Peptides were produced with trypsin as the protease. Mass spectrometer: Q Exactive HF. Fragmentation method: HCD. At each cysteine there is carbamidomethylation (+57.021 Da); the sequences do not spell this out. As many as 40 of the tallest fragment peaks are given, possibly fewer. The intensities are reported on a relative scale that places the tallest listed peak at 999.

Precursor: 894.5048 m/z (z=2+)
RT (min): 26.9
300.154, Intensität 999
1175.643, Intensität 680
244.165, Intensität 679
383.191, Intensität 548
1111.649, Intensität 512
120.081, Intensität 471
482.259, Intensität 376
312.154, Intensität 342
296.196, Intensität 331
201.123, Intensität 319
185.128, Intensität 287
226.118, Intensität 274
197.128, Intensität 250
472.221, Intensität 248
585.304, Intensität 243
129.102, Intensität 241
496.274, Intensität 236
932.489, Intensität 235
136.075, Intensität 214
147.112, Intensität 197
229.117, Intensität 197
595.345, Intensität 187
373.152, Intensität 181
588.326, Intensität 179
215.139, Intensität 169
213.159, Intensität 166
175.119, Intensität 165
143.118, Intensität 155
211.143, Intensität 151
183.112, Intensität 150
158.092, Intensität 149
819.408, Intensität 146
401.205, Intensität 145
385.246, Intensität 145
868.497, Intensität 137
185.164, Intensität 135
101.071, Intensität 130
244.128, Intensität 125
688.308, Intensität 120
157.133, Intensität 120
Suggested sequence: LADLTVPQM[Oxidation]VLSFIPK (0.90)
Modifications: oxidation on M9 | Formula: C83H138N18O23S | Calculated mass: 1786.9903 Da | Explained intensity: 53% | Backbone bonds with an ion: 5 of 15 | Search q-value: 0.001 | Precursor neutral mass: 1786.995 Da
Peak annotations: 147.112 (y1) | 244.165 (y2) | 1175.643 (y10) | 588.326 (y10(2+)) | 185.128 (b2) | 300.154 (b3) | 129.102 (y1-H2O) | 1111.649 (y10-CH4SO) | 496.274 (b5-H2O) | 595.345 (b6-H2O) | 157.133 (a2) | 373.152 (int. PQM[Oxidation]) | 401.205 (int. ADLT) | 472.221 (int. VPQM[Oxidation]) | 585.304 (int. PQM[Oxidation]VL) | 101.071 (Imm-Q) | 120.081 (Imm-F)